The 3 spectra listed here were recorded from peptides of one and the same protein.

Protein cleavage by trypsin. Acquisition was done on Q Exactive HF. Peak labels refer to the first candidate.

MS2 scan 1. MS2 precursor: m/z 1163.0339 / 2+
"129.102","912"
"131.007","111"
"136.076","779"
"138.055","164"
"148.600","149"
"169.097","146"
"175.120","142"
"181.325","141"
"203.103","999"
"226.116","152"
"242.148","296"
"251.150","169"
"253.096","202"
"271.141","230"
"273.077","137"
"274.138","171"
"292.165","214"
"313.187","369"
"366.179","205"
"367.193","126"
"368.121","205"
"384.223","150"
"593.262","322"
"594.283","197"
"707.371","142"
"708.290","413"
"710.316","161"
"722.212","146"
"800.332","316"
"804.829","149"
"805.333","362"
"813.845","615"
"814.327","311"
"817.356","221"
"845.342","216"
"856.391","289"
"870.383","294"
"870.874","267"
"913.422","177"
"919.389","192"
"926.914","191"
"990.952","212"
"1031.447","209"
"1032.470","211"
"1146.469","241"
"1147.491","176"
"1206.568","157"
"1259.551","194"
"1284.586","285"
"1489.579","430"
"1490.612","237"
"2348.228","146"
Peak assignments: 203.103 y_2 +PS; 274.138 y_3 +A; 593.262 b_5; 708.290 b_6 +D; 845.342 b_7 +H; 1031.447 b_9 +SV; 1146.469 b_10 +D; 1259.551 b_11 +I; 1489.579 b_13 +DD; 813.845 b_14(2+) +H; 870.383 b_15(2+) +I; 926.914 b_16(2+) +L; 990.952 b_17(2+) +Q; 804.829 b_14-18(2+); 805.333 b_14-17(2+); 169.097 int(AP); 242.148 int(LQ); 251.150 int(HI); 271.141 int(QAA); 292.165 int(YK); 313.187 int(LQA); 366.179 int(DHI); 368.121 int(DDH); 384.223 int(LQAA); 136.076 imm Y
Rank 1: DAYKDDHSVDIDDHILQAAPS
Estimated confidence: 0.99

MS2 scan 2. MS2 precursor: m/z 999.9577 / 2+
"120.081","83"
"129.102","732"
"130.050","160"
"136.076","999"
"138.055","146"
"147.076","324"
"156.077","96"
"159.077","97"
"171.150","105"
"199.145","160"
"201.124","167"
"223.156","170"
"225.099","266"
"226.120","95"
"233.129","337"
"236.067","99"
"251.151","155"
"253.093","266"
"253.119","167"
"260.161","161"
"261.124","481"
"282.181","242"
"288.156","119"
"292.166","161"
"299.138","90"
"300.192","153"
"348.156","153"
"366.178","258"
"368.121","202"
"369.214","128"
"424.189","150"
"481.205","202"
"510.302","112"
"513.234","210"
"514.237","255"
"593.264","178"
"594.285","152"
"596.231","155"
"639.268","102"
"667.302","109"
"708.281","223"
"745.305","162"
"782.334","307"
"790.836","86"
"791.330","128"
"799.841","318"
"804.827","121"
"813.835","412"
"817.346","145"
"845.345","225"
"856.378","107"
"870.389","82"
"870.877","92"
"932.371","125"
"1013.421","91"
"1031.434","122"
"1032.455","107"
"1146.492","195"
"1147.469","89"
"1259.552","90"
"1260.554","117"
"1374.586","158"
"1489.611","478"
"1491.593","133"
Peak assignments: 147.076 y_1 +Q; 260.161 y_2 +L; 510.302 y_4 +HI; 593.264 b_5; 708.281 b_6 +D; 845.345 b_7 +H; 932.371 b_8 +S; 1031.434 b_9 +V; 1259.552 b_11 +DI; 1374.586 b_12 +D; 1489.611 b_13 +D; 745.305 b_13(2+); 813.835 b_14(2+) +H; 870.389 b_15(2+) +I; 130.050 y_1-17; 1013.421 b_9-18; 804.827 b_14-18(2+); 159.077 a_2; 817.346 a_7; 366.178 int(DHI); 368.121 int(DDH); 481.205 int(IDDH); 136.076 imm Y; 1260.554 b_11+i
Rank 1: DAYKDDHSVDIDDHILQ
Estimated confidence: 0.99

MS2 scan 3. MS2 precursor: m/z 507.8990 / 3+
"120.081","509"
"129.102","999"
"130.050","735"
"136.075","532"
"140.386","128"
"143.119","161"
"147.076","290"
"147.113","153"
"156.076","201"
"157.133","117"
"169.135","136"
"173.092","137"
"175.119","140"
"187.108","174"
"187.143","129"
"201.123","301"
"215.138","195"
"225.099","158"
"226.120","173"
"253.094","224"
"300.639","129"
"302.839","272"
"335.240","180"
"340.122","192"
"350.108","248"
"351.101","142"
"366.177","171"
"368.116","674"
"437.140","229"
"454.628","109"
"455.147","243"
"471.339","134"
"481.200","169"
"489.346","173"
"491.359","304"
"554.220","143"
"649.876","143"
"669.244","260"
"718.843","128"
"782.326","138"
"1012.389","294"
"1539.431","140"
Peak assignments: 147.076 y_1 +Q; 368.116 b_3 +DDH; 455.147 b_4 +S; 554.220 b_5 +V; 669.244 b_6 +D; 782.326 b_7 +I; 1012.389 b_9 +DD; 130.050 y_1-17; 350.108 b_3-18; 437.140 b_4-18; 340.122 a_3; 366.177 int(DHI); 481.200 int(IDDH)
Rank 1: DDHSVDIDDHILQ
Estimated confidence: 0.99

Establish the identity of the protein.
GPI anchored protein, putative (AFUB_066710, B0Y6F1, Aspergillus fumigatus).

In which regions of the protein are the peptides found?
DAYKDDHSVDIDDHILQ (243-259), DAYKDDHSVDIDDHILQAAPS (243-263), DDHSVDIDDHILQ (247-259).

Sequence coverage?
Of 980 residues, they cover 21 (2%).